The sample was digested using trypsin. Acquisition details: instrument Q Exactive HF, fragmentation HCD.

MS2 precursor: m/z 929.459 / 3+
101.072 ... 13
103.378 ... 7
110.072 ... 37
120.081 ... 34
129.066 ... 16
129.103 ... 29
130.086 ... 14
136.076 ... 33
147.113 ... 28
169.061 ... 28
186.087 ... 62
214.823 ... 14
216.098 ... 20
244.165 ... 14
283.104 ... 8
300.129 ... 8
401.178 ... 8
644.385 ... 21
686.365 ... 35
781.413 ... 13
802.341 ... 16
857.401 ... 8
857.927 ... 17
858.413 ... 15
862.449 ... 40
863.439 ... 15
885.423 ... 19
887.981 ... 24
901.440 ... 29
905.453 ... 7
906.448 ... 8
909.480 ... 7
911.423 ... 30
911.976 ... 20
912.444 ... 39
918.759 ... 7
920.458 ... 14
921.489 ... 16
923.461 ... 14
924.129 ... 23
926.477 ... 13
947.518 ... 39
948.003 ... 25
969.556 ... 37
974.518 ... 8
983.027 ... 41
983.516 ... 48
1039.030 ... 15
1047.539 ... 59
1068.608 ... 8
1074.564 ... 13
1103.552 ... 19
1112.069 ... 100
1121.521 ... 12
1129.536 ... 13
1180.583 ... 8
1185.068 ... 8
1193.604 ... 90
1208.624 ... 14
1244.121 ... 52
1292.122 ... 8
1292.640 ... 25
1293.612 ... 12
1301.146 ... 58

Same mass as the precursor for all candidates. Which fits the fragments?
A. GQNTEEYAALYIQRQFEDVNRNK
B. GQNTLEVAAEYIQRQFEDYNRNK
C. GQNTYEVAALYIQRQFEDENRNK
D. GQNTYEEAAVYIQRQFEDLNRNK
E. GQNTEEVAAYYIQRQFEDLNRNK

Answer: D, GQNTYEEAAVYIQRQFEDLNRNK. The matched b and y ions number 10 for A, 7 for B, 9 for C, 14 for D and 9 for E.

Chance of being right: 0.99
Annotation:
ion	m/z
immonium Q	101.072
immonium F	120.081
y1-H2O	129.103
y1-NH3	130.086
immonium Y	136.076
y1	147.113
b2-NH3	169.061
b2	186.087
internal-NT	216.098
b3-NH3	283.104
b3	300.129
b4	401.178
y5	644.385
y13^2	862.449
y14^2	911.976
precursor-H2O^3	923.461
y15^2	947.518
y16-NH3^2	974.518
y16^2	983.027
y17-NH3^2	1039.030
y17^2	1047.539
y18-NH3^2	1103.552
y18^2	1112.069
y19-NH3^2	1185.068
y19^2	1193.604
y20^2	1244.121
y21-H2O^2	1292.122
y21-NH3^2	1292.640
y21^2	1301.146